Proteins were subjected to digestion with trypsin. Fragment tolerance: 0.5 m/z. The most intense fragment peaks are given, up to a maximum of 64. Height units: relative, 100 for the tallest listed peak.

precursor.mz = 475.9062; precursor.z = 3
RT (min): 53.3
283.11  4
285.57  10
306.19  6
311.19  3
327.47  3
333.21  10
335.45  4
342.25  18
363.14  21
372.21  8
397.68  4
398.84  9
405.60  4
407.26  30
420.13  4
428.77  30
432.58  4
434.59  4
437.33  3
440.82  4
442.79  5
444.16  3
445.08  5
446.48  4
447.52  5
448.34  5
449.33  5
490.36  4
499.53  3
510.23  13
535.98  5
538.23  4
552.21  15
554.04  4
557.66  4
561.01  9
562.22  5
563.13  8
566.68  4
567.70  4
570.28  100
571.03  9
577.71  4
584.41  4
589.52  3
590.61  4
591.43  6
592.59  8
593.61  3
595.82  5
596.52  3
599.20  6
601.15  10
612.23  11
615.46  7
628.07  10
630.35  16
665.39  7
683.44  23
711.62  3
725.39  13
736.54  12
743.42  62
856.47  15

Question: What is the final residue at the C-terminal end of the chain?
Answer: The residue is arginine (R).

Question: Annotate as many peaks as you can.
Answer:
- y2 +MR, 306.19
- y3 +T, 407.26
- y4 +Y, 570.28
- y5 +L, 683.44
- y5++, 342.25
- y6++ +L, 398.84
- b6, 630.35
- b7 +L, 743.42
- b7++, 372.21
- b8 +L, 856.47
- b8++, 428.77
- b9++ +Y, 510.23
- b10++ +T, 561.01
- y5-H2O, 665.39
- b7-H2O, 725.39

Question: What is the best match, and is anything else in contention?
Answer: IQDDGTLLYTMR [high]

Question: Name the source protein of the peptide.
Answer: Gamma-aminobutyric acid receptor subunit alpha-2 (Gabra2, P26048, Mus musculus), residues 148 to 159 (not unique: other genes encoding it, 1).